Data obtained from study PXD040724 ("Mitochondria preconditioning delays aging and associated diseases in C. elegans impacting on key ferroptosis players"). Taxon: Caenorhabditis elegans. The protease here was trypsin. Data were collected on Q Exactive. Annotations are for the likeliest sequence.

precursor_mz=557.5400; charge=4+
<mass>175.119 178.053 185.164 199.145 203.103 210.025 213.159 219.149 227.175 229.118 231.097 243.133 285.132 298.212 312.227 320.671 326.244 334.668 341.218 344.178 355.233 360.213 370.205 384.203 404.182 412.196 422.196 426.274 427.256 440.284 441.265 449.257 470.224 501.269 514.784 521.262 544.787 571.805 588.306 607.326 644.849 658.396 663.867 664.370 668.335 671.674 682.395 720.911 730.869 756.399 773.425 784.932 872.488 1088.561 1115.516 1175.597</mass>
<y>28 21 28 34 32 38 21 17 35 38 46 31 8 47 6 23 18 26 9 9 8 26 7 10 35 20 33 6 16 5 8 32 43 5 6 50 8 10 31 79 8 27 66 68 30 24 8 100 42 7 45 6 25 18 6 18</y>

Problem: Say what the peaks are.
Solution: 175.119 -> y(1), 658.396 -> y(5), 773.425 -> y(6), 872.488 -> y(7), 501.269 -> y(8)²⁺, 1088.561 -> y(9), 544.787 -> y(9)²⁺, 1175.597 -> y(10), 588.306 -> y(10)²⁺, 644.849 -> y(11)²⁺, 730.869 -> y(13)²⁺, 285.132 -> b(2), 422.196 -> b(3), 521.262 -> b(4), 668.335 -> b(5), 334.668 -> b(5)²⁺, 384.203 -> b(6)²⁺, 470.224 -> b(8)²⁺, 756.399 -> y(6)-NH3, 404.182 -> b(3)-H2O

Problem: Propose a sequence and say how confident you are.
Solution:
1) HFHVFVGDLSSEVDNQKLR [99%]

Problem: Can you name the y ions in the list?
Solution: y1, y5, y6, y7, y8, y9, y10, y11 and y13.

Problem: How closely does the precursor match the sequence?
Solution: That is an error of +5.7 ppm, since the calculated m/z is 557.5368.

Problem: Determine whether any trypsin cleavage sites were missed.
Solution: Yes: after K17 (1 in all).